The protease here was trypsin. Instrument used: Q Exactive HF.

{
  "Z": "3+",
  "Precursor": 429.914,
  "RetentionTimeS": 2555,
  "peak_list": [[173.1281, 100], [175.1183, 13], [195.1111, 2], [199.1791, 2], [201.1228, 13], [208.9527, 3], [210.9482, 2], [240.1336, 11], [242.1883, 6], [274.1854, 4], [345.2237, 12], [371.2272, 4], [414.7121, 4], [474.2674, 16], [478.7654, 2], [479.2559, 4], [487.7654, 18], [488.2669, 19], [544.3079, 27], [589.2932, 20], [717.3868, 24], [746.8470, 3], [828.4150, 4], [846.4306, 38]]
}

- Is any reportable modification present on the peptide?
  No, none to report.

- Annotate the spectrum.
  173.1281 -> a(2); 175.1183 -> y(1); 201.1228 -> b(2); 274.1854 -> y(2); 345.2237 -> y(3); 371.2272 -> int. LKE; 414.7121 -> y(7)-18^2; 474.2674 -> y(4); 478.7654 -> y(8)-18^2; 479.2559 -> y(8)-17^2; 487.7654 -> y(8)^2; 488.2669 -> y(8)^2 iso1; 544.3079 -> y(9)^2; 589.2932 -> y(5); 717.3868 -> y(6); 828.4150 -> y(7)-18; 846.4306 -> y(7)

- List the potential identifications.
  - SILKEKDEAVR | 0.99

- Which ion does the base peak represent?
  The peak at m/z 173.1281 is a(2): the first 2 residues (SI), charge 1+, minus CO.

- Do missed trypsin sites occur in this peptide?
  Cleavage was missed after K4 and K6, for a total of 2.

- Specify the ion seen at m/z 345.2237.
  The peak at m/z 345.2237 belongs to y(3), i.e. the last 3 residues (AVR), charge 1+.

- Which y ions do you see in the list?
  y1, y2, y3, y4, y5, y6, y7, y8 and y9.